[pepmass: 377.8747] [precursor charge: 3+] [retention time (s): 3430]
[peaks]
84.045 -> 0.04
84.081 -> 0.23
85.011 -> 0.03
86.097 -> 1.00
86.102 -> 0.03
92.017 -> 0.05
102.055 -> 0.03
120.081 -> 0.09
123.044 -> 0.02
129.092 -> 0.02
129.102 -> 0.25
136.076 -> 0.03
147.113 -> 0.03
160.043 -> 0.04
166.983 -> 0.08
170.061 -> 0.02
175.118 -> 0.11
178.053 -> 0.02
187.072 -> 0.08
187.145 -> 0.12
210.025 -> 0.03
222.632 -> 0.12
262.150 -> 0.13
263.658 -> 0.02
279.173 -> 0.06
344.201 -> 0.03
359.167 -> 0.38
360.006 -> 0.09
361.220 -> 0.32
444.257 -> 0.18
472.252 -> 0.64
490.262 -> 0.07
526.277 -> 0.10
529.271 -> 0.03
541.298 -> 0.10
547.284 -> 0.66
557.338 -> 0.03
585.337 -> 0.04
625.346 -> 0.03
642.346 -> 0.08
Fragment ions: Imm-E-18 (84.045); Imm-L/I (86.097); Imm-E (102.055); y1 (175.118); GE internal (187.072); y2 (262.150); b3 (359.167); y3 (361.220); a4 (444.257); b4 (472.252); y4 (490.262); y5-18 (529.271); y5 (547.284); a5 (557.338); b5 (585.337)
Ranked matches:
  SRDIIGEVSR (near certain)
Modifications: none | Calculated monoisotopic mass: 1130.6044 Da | Matched intensity: 68% | Bonds covered: 7 of 9 | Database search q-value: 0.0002 | Observed mass: 1130.602 Da

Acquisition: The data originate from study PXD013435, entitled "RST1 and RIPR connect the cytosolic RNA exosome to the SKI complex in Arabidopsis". Taxon: Arabidopsis thaliana. Sample conditions: strain: Col-0; material: flower buds. Cleavage enzyme: trypsin. These spectra were measured on Q Exactive.